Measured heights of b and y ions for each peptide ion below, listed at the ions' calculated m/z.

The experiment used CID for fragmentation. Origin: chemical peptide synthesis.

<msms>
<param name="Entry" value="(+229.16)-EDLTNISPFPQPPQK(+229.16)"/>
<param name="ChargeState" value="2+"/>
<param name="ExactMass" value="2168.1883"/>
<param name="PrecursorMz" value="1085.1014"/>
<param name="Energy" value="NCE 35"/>
<productMz>359.213 376.276 474.240 504.334 587.324 601.387 688.371 698.440 802.414 826.498 915.498 923.551 1002.531 1070.620 1099.583 1167.672 1246.652 1254.704 1343.704 1367.788 1471.763 1481.831 1582.879 1695.963 1793.927 1810.990</productMz>
<h>2 5 13 5 6 13 6 100 30 1 46 42 44 3 2 42 31 36 1 5 39 4 3 4 2 1</h>
<assignment>"b1" "y1" "b2" "y2" "b3" "y3" "b4" "y4" "b5" "y5" "b6" "y6" "b7" "y7" "b8" "y8" "b9" "y9" "b10" "y10" "b11" "y11" "y12" "y13" "b14" "y14"</assignment>
</msms>

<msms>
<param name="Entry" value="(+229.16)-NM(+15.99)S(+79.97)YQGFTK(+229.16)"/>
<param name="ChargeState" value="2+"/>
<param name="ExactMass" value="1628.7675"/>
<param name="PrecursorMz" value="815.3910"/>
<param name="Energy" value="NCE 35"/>
<productMz>344.213 376.276 477.323 491.249 570.270 624.392 643.788 658.247 681.413 949.369 972.535 1006.390 1139.534 1153.459 1254.506 1286.569</productMz>
<h>18 30 27 12 1 14 1 3 58 25 100 4 13 12 2 3</h>
<assignment>"b1" "y1" "y2" "b2" "y7(2+)" "y3" "y8(2+)" "b3" "y4" "b5" "y6" "b6" "y7" "b7" "b8" "y8"</assignment>
</msms>

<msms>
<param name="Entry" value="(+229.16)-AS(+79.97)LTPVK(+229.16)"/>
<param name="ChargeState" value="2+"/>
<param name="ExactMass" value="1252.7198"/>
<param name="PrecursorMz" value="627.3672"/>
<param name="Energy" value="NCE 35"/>
<productMz>301.207 376.276 468.206 475.344 572.397 581.290 673.445 682.337 786.529 878.459 953.527</productMz>
<h>13 26 12 3 100 6 52 8 49 9 3</h>
<assignment>"b1" "y1" "b2" "y2" "y3" "b3" "y4" "b4" "y5" "b6" "y6"</assignment>
</msms>

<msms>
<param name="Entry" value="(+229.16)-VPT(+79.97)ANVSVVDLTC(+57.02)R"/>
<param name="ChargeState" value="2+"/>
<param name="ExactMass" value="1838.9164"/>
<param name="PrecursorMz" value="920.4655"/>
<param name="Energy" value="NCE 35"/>
<productMz>329.239 335.150 426.291 431.726 436.197 475.242 549.281 581.798 607.305 664.308 678.343 707.823 756.350 763.377 792.385 862.445 891.454 949.477 978.486 1048.546 1077.554 1162.589 1176.623 1233.626 1291.650 1404.734 1414.640 1511.692 1665.812</productMz>
<h>60 1 2 4 4 1 68 4 7 10 5 14 7 15 11 85 18 26 4 19 2 32 9 100 23 3 69 42 2</h>
<assignment>"b1" "y2" "b2" "y7(2+)" "y3" "y8(2+)" "y4" "y10(2+)" "b3" "y5" "b4" "y12(2+)" "y13(2+)" "y6" "b5" "y7" "b6" "y8" "b7" "y9" "b8" "y10" "b9" "y11" "b10" "b11" "y12" "y13" "b13"</assignment>
</msms>

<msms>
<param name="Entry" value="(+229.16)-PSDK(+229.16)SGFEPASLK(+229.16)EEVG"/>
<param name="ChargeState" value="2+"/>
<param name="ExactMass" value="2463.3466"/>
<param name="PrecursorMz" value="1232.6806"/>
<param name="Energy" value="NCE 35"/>
<productMz>414.255 529.282 531.306 653.856 702.382 717.888 737.901 746.398 781.417 789.914 790.451 837.959 886.540 903.535 968.543 973.572 990.567 1016.588 1026.057 1030.593 1061.604 1069.573 1081.109 1145.630 1158.657 1177.662 1195.165 1287.699 1306.704 1434.768 1474.794 1491.789 1561.826 1578.821 1674.910 1936.079</productMz>
<h>3 28 1 4 8 7 4 3 4 3 15 3 19 20 68 16 13 43 8 9 9 8 24 100 73 19 51 7 51 5 11 11 3 7 5 25</h>
<assignment>"b2" "b3" "y8(2+)" "b8(2+)" "b9(2+)" "y11(2+)" "b10(2+)" "y12(2+)" "b11(2+)" "y13(2+)" "y5" "b12(2+)" "b4" "y6" "y14(2+)" "b5" "y7" "b13(2+)" "y15(2+)" "b6" "y8" "y16(2+)" "b14(2+)" "b15(2+)" "y9" "b7" "b16(2+)" "y10" "b8" "y11" "b10" "y12" "b11" "y13" "b12" "y14"</assignment>
</msms>

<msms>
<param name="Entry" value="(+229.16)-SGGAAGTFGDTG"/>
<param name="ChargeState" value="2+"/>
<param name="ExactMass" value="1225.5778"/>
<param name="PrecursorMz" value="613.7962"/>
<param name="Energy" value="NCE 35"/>
<productMz>349.135 431.245 496.204 502.282 573.319 597.251 630.341 654.273 725.310 731.389 878.457 935.478 1050.505</productMz>
<h>13 20 73 40 60 33 27 40 33 100 80 20 47</h>
<assignment>"y4" "b3" "y5" "b4" "b5" "y6" "b6" "y7" "y8" "b7" "b8" "b9" "b10"</assignment>
</msms>

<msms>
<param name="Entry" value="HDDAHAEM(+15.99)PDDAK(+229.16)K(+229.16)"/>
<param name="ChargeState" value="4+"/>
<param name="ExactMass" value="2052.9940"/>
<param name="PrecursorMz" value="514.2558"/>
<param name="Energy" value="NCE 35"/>
<productMz>253.093 288.612 324.130 367.270 368.120 376.276 377.897 379.142 388.652 402.789 417.484 426.909 439.157 460.302 462.169 469.923 493.602 539.289 560.249 562.968 566.342 568.209 576.216 601.310 625.723 639.860 647.253 704.381 739.900 776.296 923.331</productMz>
<h>2 7 6 2 10 3 14 2 20 24 1 11 3 12 45 2 15 3 1 27 100 6 9 9 9 34 3 8 6 2 2</h>
<assignment>"b2" "b5(2+)" "b6(2+)" "y2(2+)" "b3" "y1" "y6(3+)" "b10(3+)" "b7(2+)" "y3(2+)" "b11(3+)" "y7(3+)" "b4" "y4(2+)" "b8(2+)" "y8(3+)" "y9(3+)" "y10(3+)" "b13(3+)" "y11(3+)" "y6(2+)" "b10(2+)" "b5" "y12(3+)" "b11(2+)" "y7(2+)" "b6" "y8(2+)" "y9(2+)" "b7" "b8"</assignment>
</msms>

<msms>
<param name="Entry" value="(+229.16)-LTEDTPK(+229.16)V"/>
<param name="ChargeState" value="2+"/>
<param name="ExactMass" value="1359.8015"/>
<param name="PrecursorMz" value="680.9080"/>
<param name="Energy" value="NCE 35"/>
<productMz>343.254 444.302 475.344 572.397 573.345 673.445 688.371 788.472 789.419 917.514 1018.562</productMz>
<h>28 12 5 35 57 100 80 16 37 4 15</h>
<assignment>"b1" "b2" "y2" "y3" "b3" "y4" "b4" "y5" "b5" "y6" "y7"</assignment>
</msms>

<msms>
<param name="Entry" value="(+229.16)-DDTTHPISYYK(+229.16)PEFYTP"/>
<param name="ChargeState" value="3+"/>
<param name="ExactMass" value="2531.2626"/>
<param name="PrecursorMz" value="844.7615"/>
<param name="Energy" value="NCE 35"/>
<productMz>345.197 400.193 448.719 460.224 505.261 548.777 561.272 630.309 662.319 711.841 718.869 753.345 799.378 867.453 890.470 1003.517 1009.515 1037.030 1077.051 1094.544 1110.603 1158.583 1209.107 1273.667 1436.730 1523.762</productMz>
<h>4 10 2 10 26 10 2 6 10 10 38 18 46 8 100 12 2 4 12 4 12 24 6 6 4 8</h>
<assignment>"b1" "b5(2+)" "b6(2+)" "b2" "b7(2+)" "b8(2+)" "b3" "b9(2+)" "b4" "b10(2+)" "y9(2+)" "y6" "b5" "y12(2+)" "b11(2+)" "b13(2+)" "b7" "y15(2+)" "b14(2+)" "y16(2+)" "y7" "b15(2+)" "b16(2+)" "y8" "y9" "y10"</assignment>
</msms>

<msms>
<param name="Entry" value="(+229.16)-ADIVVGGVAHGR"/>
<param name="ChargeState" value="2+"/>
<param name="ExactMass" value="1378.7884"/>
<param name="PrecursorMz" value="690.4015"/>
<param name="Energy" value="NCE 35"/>
<productMz>232.140 301.207 369.199 376.712 416.234 440.236 529.318 539.305 540.301 574.835 596.326 603.346 628.387 653.348 727.455 752.416 784.477 841.498 851.485 940.567 964.569 1011.604 1079.596 1148.662 1205.684</productMz>
<h>3 14 5 2 100 7 34 5 2 11 14 17 41 37 28 36 8 14 42 17 80 25 19 3 5</h>
<assignment>"y2" "b1" "y3" "y8(2+)" "b2" "y4" "b3" "y5" "y11(2+)" "b10(2+)" "y6" "b11(2+)" "b4" "y7" "b5" "y8" "b6" "b7" "y9" "b8" "y10" "b9" "y11" "b10" "b11"</assignment>
</msms>

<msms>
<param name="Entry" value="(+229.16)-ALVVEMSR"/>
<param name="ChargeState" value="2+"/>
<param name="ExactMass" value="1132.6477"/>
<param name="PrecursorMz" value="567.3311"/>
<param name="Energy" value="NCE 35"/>
<productMz>175.119 262.151 301.207 393.191 414.291 513.360 522.234 612.428 621.302 720.371 741.471 833.455 872.511 959.543</productMz>
<h>8 2 21 60 26 34 5 32 18 21 100 33 23 20</h>
<assignment>"y1" "y2" "b1" "y3" "b2" "b3" "y4" "b4" "y5" "y6" "b5" "y7" "b6" "b7"</assignment>
</msms>